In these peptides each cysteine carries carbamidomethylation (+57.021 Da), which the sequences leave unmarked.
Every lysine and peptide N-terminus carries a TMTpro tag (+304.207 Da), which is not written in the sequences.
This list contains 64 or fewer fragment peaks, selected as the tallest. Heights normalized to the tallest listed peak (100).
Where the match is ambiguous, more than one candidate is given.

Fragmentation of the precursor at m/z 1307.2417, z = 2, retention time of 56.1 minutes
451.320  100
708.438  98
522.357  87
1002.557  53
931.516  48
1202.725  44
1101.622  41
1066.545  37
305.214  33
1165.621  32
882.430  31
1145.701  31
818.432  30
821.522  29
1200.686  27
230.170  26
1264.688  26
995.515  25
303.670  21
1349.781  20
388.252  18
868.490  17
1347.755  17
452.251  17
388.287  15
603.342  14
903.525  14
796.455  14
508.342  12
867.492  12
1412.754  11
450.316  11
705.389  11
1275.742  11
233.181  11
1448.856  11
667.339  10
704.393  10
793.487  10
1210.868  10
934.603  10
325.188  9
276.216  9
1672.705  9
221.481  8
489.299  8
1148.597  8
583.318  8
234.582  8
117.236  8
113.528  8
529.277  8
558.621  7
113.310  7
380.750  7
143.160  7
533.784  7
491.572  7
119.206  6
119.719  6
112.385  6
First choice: M[+15.9949]TNTNLAVVFGPNLLWAK
Conf.: very high
Other possibilities: -
PTMs: oxidation on M1 | Molecular formula: C108[13C]14H195N25[15N]4O31S | Precursor error: +1.6 ppm | Intensity explained: 72% | Cleavages seen: 14 of 17 | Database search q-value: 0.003 | Protein match: Rho GTPase-activating protein 1 (ARHGAP1, Q07960) | Residues: 387-404 | Protein's organism: Homo sapiens | Residues whose order the peaks leave open: T2-N3, T4-N5, P12-N13
Peak labels:
451.320 → y1
522.357 → y2
708.438 → y3
821.522 → y4
934.603 → y5
1145.701 → y7
1202.725 → y8
1349.781 → y9
1448.856 → y10
452.251 → b1
667.339 → b3
882.430 → b5
995.515 → b6
1066.545 → b7
1165.621 → b8
1264.688 → b9
489.299 → b2-CH4SO
603.342 → b3-CH4SO
704.393 → b4-CH4SO
818.432 → b5-CH4SO
931.516 → b6-CH4SO
1002.557 → b7-CH4SO
1101.622 → b8-CH4SO
1148.597 → b8-NH3
1200.686 → b9-CH4SO
1347.755 → b10-CH4SO
325.188 → PNL internal
305.214 → whole tag

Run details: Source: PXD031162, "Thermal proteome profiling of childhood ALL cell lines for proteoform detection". The material is from Homo sapiens. Experimental condition: material: cells; health: childhood B cell precursor acute lymphoblastic leukemia; extract: soluble protein after heat treatment; fraction: 56. Digestion of the proteins employed trypsin. The fragmentation method was HCD, and the measurements were made on Q Exactive HF.